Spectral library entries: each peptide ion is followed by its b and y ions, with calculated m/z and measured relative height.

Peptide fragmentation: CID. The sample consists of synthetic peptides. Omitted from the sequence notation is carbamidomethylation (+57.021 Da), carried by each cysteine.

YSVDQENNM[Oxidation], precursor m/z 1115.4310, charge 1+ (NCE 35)
394.14	18	y3
465.20	6	b4
523.18	31	y4
593.26	18	b5
651.24	53	y5
722.30	38	b6
766.27	54	y6
836.34	52	b7
865.34	39	y7
950.39	100	b8
952.37	10	y8

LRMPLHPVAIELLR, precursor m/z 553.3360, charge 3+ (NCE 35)
175.12	4	y1
201.15	2	y3^2+
270.19	2	b2
288.20	3	y2
322.21	2	y5^2+
357.73	2	y6^2+
374.72	26	b6^2+
401.23	9	b3
407.26	2	y7^2+
423.24	10	b7^2+
455.79	98	y8^2+
472.78	23	b8^2+
498.29	5	b4
508.30	23	b9^2+
524.32	5	y9^2+
530.33	19	y4
564.84	3	b10^2+
580.86	1	y10^2+
611.37	26	b5
629.39	12	y11^2+
643.41	18	y5
685.90	9	b12^2+
694.91	7	y12^2+
714.45	74	y6
742.44	4	b13^2+
748.43	100	b6
772.96	4	y13^2+
813.52	12	y7
845.48	2	b7
910.57	39	y8

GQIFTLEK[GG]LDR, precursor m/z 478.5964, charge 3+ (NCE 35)
175.12	2	y1
186.09	22	b2
290.15	5	y2
299.17	8	b3
323.19	9	y4^2+
387.71	5	y5^2+
403.23	8	y3
444.25	10	y6^2+
446.24	2	b4
494.77	14	y7^2+
516.28	1	b8^2+
547.29	1	b5
568.31	53	y8^2+
572.82	1	b9^2+
624.85	100	y9^2+
630.34	1	b10^2+
645.37	2	y4
660.37	3	b6
774.41	2	y5
789.41	1	b7

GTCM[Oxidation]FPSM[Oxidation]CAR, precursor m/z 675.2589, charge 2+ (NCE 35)
319.11	2	b3
406.19	9	y3
466.14	4	b4
553.22	4	y4
596.22	48	y9^2+
613.21	30	b5
640.25	7	y5
646.75	4	y10^2+
710.26	4	b6
737.31	100	y6
884.38	30	y7
944.33	4	b8
1031.41	13	y8
1104.36	2	b9
1175.40	7	b10